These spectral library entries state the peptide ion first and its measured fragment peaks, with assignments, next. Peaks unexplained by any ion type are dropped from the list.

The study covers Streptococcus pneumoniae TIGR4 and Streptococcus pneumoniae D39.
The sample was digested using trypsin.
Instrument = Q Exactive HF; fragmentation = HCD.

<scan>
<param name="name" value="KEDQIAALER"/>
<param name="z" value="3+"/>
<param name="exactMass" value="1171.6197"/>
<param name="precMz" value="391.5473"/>
<mass>84.0445 84.0806 86.0970 175.1184 304.1643 417.2409 484.2083 488.2755 559.3153</mass>
<h>201 290 1000 572 177 356 210 767 505</h>
<annotation>"imm E-H2O" "imm K-NH3" "imm L/I" "y1" "y2" "y3" "b4-NH3" "y4" "y5"</annotation>
</scan>
Estimated probability: 0.99

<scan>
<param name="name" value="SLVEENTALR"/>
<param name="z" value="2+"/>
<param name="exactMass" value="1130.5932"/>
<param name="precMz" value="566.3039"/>
<mass>86.0969 87.0555 173.1275 175.1198 201.1232 460.2831 574.3333 703.3620 832.4052 931.4777</mass>
<h>743 115 1000 146 684 94 183 205 323 178</h>
<annotation>"imm L/I" "imm N" "a2" "y1" "b2" "y4" "y5" "y6" "y7" "y8"</annotation>
</scan>
Estimated probability: 0.99

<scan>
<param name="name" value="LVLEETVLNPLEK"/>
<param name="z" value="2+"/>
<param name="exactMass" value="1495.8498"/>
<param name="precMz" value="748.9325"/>
<mass>129.1025 147.1128 185.1645 213.1610 276.1580 342.2049 372.1751 486.2902 600.3331 713.4181 812.4898 913.5178</mass>
<h>286 249 898 1000 131 156 215 774 376 436 316 232</h>
<annotation>"y1-H2O" "y1" "a2" "b2" "y2" "internal VLE" "internal LEE" "y4" "y5" "y6" "y7" "y8"</annotation>
</scan>
Estimated probability: 0.99

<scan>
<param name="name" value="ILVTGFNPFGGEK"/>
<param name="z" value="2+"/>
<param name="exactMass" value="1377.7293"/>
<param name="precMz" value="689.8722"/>
<mass>120.0806 173.1283 185.1645 199.1804 201.1232 213.1598 227.1752 262.1197 306.1436 319.1370 326.2452 333.1750 359.1711 390.2001 420.1870 488.2115 537.2634 616.3102 634.3198 731.3445 748.3664 895.4183 952.4500 1053.4945 1152.5730</mass>
<h>98 49 99 1000 111 48 844 26 37 43 37 55 51 239 33 89 75 75 710 53 214 72 274 323 117</h>
<annotation>"imm F" "internal VT-CO" "internal LV-CO" "a2" "internal VT" "internal LV" "b2" "internal FN" "internal TGF" "internal GFN" "b3" "y3" "internal FNP" "y4" "internal TGFN" "internal PFGGE" "y5" "y6-H2O" "y6" "y7-NH3" "y7" "y8" "y9" "y10" "y11"</annotation>
</scan>
Estimated probability: 0.99